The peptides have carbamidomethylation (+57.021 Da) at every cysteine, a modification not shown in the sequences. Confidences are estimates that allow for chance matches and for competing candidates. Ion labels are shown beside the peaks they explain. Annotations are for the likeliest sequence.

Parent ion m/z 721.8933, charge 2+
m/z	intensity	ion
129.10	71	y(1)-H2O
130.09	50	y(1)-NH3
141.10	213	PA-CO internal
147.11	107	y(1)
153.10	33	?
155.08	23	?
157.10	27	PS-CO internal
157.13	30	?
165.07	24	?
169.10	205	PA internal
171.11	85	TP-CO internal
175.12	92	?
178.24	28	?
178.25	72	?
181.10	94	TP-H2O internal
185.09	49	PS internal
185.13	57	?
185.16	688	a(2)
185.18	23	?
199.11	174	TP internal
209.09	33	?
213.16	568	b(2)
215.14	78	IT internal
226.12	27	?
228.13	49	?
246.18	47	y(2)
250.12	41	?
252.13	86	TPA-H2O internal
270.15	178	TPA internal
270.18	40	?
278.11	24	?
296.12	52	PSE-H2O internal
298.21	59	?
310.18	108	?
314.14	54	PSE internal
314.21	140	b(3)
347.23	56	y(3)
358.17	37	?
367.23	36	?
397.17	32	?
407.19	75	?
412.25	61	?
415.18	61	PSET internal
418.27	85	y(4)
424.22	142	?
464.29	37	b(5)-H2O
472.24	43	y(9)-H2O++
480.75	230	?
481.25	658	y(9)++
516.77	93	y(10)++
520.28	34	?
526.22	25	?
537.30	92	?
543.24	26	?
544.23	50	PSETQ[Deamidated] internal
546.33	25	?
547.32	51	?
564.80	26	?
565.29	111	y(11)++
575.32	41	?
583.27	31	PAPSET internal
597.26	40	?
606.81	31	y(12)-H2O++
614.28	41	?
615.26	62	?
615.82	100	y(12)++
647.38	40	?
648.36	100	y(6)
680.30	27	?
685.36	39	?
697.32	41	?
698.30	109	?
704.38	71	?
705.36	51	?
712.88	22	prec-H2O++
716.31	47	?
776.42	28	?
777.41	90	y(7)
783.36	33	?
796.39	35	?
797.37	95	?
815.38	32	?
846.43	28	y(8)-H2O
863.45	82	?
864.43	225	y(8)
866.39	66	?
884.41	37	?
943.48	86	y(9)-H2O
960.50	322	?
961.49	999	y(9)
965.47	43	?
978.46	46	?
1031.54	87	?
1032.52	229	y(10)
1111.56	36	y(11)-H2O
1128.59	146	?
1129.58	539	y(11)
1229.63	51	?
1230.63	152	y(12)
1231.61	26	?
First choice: VITPAPSETQ[Deamidated]ATVK (good)
Chemical formula: C63H107N15O23
Intensity explained: 67%
Backbone bonds with an ion: 11 of 13
Neutral mass: 1441.772 Da
Stretches of unproven order: V1-I2, T9-Q10

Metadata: Sample from Moorella thermoacetica ATCC 39073. Recorded for this sample: strain: ATCC 39073. Digestion was done with trypsin. Which instrument and fragmentation? Orbitrap Fusion Lumos and HCD.